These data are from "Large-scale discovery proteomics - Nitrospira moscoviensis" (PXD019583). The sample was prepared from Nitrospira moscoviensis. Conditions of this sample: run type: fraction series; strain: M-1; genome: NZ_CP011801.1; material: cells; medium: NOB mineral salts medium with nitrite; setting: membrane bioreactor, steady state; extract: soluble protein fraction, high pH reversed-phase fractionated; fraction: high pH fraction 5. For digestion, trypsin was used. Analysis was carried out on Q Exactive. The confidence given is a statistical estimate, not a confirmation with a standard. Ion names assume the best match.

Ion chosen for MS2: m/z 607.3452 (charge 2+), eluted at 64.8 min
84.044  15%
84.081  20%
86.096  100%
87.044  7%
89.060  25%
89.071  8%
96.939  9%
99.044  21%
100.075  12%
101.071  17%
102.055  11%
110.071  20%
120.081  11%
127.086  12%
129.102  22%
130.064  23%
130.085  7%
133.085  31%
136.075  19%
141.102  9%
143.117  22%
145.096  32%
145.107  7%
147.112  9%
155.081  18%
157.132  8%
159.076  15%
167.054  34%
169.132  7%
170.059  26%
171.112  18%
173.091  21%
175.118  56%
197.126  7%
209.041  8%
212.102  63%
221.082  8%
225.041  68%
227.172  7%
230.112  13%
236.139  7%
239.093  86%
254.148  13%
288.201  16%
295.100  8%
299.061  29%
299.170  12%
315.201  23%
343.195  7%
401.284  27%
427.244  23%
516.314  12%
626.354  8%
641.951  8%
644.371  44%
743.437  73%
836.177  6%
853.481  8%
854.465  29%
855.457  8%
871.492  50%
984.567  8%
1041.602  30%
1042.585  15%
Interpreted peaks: 175.118 = y1 | 288.201 = y2 | 401.284 = y3 | 516.314 = y4 | 644.371 = y5 | 743.437 = y6 | 871.492 = y7 | 984.567 = y8 | 1041.602 = y9 | 173.091 = b2 | 230.112 = b3 | 343.195 = b4 | 626.354 = y5-H2O | 853.481 = y7-H2O | 854.465 = y7-NH3 | 427.244 = y7-H2O++ | 155.081 = b2-H2O | 212.102 = b3-H2O | 145.096 = a2 | 315.201 = a4 | 143.117 = int GL-CO | 159.076 = int TG | 171.112 = int GL | 227.172 = int LL | 299.170 = int GLQ | 84.044 = immonium Q-NH3 | 86.096 = immonium L/I | 101.071 = immonium Q
Top hit: ATGLQVQDLLR
Confidence: 0.99
Calculated mass: 1212.6826 Da
Cleavages seen: 9 of 10
Protein match: YhdP central domain-containing protein (NITMOv2_3250, A0A0K2GFA7)
Protein positions: 884-894
Organism: Nitrospira moscoviensis
Measured neutral mass: 1212.676 Da